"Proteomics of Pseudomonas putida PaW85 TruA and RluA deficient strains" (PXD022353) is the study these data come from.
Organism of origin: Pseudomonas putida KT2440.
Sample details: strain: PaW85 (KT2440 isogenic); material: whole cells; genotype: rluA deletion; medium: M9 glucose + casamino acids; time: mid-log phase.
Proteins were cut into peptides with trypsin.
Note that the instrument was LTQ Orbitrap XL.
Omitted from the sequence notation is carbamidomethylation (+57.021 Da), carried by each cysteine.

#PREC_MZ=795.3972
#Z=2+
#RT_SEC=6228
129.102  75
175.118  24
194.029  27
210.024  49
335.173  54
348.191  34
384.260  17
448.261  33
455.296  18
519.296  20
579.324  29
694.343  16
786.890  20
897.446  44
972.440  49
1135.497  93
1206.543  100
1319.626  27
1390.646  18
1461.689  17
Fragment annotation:
y1 +R	175.12
y4 +FKE	579.32
y5 +D	694.34
y7 +YD	972.44
y8 +Y	1135.50
y9 +A	1206.54
y10 +L	1319.63
y11 +A	1390.65
y12 +A	1461.69
b4	384.26
b5 +A	455.30
precursor-NH3^2	786.89
int LAY	348.19
What it could be:
#1 KAALAYYDDFKER 99%
Molecular formula: C73H108N18O22; Theoretical neutral mass: 1588.7886 Da; Share of listed intensity explained: 60%; Bond coverage: 9 of 12; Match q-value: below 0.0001; Protein: Uncharacterized protein (PP_5467, A0A140FW16)